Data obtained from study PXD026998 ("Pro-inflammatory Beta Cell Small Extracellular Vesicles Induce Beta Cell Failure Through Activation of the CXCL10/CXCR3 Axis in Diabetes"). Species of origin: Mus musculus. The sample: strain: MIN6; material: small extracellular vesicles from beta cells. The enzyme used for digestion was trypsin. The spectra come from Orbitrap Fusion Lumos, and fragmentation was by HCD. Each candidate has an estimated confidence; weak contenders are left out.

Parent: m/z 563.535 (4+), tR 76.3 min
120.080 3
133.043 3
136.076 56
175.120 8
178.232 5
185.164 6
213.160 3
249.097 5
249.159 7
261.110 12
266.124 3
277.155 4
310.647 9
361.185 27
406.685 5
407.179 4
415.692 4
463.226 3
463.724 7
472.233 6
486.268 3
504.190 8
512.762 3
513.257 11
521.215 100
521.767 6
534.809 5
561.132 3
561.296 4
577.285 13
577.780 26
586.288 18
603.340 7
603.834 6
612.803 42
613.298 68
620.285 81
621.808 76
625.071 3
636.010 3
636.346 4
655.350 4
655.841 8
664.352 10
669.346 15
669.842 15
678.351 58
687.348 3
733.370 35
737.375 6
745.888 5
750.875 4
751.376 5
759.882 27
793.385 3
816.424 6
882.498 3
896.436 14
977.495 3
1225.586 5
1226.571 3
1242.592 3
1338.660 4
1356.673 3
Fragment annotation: 175.12 [y1 +R], 361.19 [y3 +GE], 521.22 [y4 +C[Carbamidomethyl]], 261.11 [y4^2], 620.29 [y5 +V], 310.65 [y5^2], 733.37 [y6 +L], 896.44 [y7 +Y], 266.12 [b2 +QH], 415.69 [b7^2], 472.23 [b8^2 +L], 521.77 [b9^2 +V], 586.29 [b10^2 +E], 621.81 [b11^2 +A], 678.35 [b12^2 +L], 759.88 [b13^2 +Y], 816.42 [b14^2 +L], 504.19 [y4-NH3], 249.10 [b2-NH3], 406.69 [b7-H2O^2], 407.18 [b7-NH3^2], 463.23 [b8-H2O^2], 463.72 [b8-NH3^2], 512.76 [b9-H2O^2], 513.26 [b9-NH3^2], 577.29 [b10-H2O^2], 577.78 [b10-NH3^2], 1225.59 [b11-NH3], 612.80 [b11-H2O^2], 613.30 [b11-NH3^2], 1338.66 [b12-NH3], 669.35 [b12-H2O^2], 669.84 [b12-NH3^2], 750.88 [b13-H2O^2], 751.38 [b13-NH3^2], 185.16 [int LV-CO], 213.16 [int LV], 249.16 [int LY-CO], 277.16 [int LY], 133.04 [C(cam) immonium], 136.08 [Y immonium]
Candidates, best first: {"QHLC[Carbamidomethyl]GPHLVEALYLVC[Carbamidomethyl]GER": 0.99}
PTMs: carbamidomethylation on C4 and carbamidomethylation on C16
Molecular formula: C98H155N29O28S2
Intensity explained: 89%
Cleavages seen: 12 of 18
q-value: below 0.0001
Protein's organism: Mus musculus
Stretches of unproven order: Q1-H2, L3-H7, G17-E18